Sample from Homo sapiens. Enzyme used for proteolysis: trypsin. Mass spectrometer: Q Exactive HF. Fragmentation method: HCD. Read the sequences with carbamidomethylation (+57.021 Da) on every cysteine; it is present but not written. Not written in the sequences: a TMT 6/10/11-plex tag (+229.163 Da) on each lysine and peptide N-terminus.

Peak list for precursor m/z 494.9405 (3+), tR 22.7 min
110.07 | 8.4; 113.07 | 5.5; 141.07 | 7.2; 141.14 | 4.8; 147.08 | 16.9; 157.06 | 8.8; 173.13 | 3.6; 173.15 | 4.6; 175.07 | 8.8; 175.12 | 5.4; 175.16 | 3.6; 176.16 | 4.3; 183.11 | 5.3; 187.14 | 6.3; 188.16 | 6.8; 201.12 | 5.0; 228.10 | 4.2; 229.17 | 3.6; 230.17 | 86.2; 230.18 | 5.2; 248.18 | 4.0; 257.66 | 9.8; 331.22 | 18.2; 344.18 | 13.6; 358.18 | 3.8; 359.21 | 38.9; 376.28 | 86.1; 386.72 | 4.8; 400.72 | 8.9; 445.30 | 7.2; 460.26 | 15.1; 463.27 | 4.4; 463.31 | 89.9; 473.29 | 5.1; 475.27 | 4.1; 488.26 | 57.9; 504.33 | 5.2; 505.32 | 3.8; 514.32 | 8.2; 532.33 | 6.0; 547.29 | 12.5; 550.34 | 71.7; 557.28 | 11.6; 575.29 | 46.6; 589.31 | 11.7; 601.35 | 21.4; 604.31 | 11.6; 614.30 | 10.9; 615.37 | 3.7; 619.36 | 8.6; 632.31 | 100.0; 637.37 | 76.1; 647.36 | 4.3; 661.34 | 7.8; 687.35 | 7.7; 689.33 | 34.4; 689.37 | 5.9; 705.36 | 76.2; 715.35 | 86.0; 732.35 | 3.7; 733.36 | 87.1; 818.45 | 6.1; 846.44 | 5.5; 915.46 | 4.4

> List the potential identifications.
EESGTLSSSK
Assignment confidence: very high

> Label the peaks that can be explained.
632.31 (b4), 463.31 (y2), 733.36 (b5), 230.17 (tag ion), 376.28 (y1), 715.35 (b5-18), 705.36 (a5), 637.37 (y4), 550.34 (y3), 488.26 (b2), 575.29 (b3), 359.21 (b1), 331.22 (a1), 147.08 (internal-SS-28), 460.26 (a2), 547.29 (a3), 604.31 (a4), 557.28 (b3-18), 614.30 (b4-18), 157.06 (internal-SS-18), 175.07 (internal-SS), 619.36 (y4-18), 445.30 (y2-18), 818.45 (a6), 532.33 (y3-18), 846.44 (b6), 183.11 (internal-LS-18), 201.12 (internal-LS), 915.46 (b7-18), 173.13 (internal-LS-28)

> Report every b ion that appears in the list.
b1, b2, b3, b4, b5 and b6.

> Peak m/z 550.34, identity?
The m/z 550.34 peak is y3, meaning the last 3 residues (SSK), charge 1+.